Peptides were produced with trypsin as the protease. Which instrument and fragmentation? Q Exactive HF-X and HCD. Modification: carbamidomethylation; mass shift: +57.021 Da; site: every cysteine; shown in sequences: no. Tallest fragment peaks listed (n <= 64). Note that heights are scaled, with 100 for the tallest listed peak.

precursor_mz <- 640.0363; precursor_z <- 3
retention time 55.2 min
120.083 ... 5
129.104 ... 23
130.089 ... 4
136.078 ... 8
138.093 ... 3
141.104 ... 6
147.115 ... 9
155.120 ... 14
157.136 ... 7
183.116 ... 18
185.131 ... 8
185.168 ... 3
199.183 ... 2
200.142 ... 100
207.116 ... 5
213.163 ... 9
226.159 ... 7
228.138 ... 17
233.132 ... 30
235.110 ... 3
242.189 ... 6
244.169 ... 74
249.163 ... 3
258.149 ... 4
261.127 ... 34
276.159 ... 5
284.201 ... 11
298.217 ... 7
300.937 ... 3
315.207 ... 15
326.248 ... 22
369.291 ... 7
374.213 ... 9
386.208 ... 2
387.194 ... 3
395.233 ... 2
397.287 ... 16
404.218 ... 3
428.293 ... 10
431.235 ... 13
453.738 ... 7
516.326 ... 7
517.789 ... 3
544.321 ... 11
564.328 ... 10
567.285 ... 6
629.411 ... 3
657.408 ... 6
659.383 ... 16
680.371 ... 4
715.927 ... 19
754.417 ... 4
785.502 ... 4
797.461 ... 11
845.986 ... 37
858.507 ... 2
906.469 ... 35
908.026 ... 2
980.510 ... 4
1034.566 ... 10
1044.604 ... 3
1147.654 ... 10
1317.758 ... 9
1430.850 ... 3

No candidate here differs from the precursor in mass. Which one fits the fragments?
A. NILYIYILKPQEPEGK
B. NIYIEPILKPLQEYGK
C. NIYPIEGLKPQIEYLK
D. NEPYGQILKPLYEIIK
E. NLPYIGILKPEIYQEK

E = NLPYIGILKPEIYQEK. Compare the matched b and y ions: 3 for A, 3 for B, 7 for C, 1 for D and 17 for E.

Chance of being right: 99%
Assignments: 129.104: y(1)-H2O+, 130.089: y(1)-NH3+, 136.078: imm(Y), 147.115: y(1)+, 200.142: a(2)+, 226.159: internal KP, 228.138: b(2)+, 233.132: internal PY-CO, 242.189: internal LK, 258.149: y(2)-H2O+, 261.127: internal PY, 276.159: y(2)+, 284.201: internal IGI, 374.213: internal LPY, 386.208: y(3)-H2O+, 387.194: y(3)-NH3+, 397.287: internal IGIL, 404.218: y(3)+, 431.235: internal PYIG, 453.738: y(7)++, 517.789: y(8)++, 544.321: internal PYIGI, 564.328: y(14)+++, 567.285: y(4)+, 657.408: internal PYIGIL, 659.383: y(11)++, 680.371: y(5)+, 715.927: y(12)++, 754.417: b(7)-NH3+, 797.461: y(13)++, 845.986: y(14)++, 906.469: y(7)+, 1034.566: y(8)+, 1147.654: y(9)+, 1317.758: y(11)+, 1430.850: y(12)+